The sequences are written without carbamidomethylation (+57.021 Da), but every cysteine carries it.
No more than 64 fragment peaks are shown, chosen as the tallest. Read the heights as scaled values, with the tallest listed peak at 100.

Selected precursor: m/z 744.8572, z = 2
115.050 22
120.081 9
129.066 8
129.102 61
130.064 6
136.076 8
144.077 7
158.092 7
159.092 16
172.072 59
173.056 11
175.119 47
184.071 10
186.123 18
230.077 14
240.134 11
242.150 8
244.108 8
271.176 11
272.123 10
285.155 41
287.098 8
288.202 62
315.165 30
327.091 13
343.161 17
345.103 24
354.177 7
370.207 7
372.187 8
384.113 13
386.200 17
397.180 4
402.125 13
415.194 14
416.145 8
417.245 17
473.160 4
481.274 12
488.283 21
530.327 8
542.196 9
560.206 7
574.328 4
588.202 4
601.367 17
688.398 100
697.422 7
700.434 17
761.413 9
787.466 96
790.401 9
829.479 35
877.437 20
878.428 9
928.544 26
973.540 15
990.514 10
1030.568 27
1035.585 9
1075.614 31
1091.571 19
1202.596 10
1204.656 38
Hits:
1. [Carbamyl]-AGDGDGWVSLAELR - 0.98
Calculated mass: 1487.7005 Da
Mass error: -0.4 ppm
Species: Homo sapiens
Measured neutral mass: 1487.700 Da
Peak annotations: {"b(1)": 115.050, "a(2)": 144.077, "y(1)-NH3": 158.092, "immonium W": 159.092, "b(2)": 172.072, "internal-GD": 173.056, "y(1)": 175.119, "internal-GDG": 230.077, "internal-GW": 244.108, "y(2)-NH3": 271.176, "b(3)": 287.098, "y(2)": 288.202, "internal-GDGD": 345.103, "y(3)": 417.245, "y(4)": 488.283, "y(5)": 601.367, "y(6)": 688.398, "y(7)": 787.466, "y(8)": 973.540, "y(9)": 1030.568}

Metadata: Sample from Homo sapiens. Recorded for this sample: material: lung tissue; clinical group: lung squamous cell carcinoma tumor; method: label-free LC-MS/MS, Q Exactive, basic reversed-phase fractionation; fraction: bRPLC fraction 01. The digestion used trypsin. Fragmentation used: HCD.